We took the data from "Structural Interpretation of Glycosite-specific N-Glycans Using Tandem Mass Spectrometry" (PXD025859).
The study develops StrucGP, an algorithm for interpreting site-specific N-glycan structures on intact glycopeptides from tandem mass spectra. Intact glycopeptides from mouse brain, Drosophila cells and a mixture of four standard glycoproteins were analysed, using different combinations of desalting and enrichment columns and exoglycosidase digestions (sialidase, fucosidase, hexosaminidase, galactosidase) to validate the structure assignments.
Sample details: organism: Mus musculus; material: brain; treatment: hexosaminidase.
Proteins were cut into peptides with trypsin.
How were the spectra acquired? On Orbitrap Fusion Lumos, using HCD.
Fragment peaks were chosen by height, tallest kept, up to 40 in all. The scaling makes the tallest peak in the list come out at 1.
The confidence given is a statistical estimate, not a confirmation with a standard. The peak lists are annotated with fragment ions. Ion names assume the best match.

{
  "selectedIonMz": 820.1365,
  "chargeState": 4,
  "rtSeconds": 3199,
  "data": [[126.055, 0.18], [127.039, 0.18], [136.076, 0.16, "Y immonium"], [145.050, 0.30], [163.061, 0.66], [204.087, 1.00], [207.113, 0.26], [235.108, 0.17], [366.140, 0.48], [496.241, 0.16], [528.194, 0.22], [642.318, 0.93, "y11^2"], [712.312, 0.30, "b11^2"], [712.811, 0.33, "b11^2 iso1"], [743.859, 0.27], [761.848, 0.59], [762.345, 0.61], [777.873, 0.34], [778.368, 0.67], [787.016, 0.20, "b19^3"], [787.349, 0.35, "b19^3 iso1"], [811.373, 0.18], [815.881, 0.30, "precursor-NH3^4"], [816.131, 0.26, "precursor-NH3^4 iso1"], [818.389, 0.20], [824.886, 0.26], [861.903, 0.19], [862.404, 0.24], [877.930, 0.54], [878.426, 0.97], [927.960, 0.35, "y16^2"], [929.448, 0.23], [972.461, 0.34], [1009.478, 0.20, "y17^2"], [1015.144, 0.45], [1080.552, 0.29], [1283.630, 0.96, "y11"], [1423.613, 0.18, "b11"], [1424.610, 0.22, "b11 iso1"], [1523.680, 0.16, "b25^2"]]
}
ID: SDKYTFENFQYESRAQINHNIAM(+15.99)QNGR (possible, 60%); alternatively AYQETSGHLESGYVISGTC(+57.02)QPSEGNLVHQK as its M+1 isotope (unlikely, 15%)
The fragments do not clearly separate these candidates.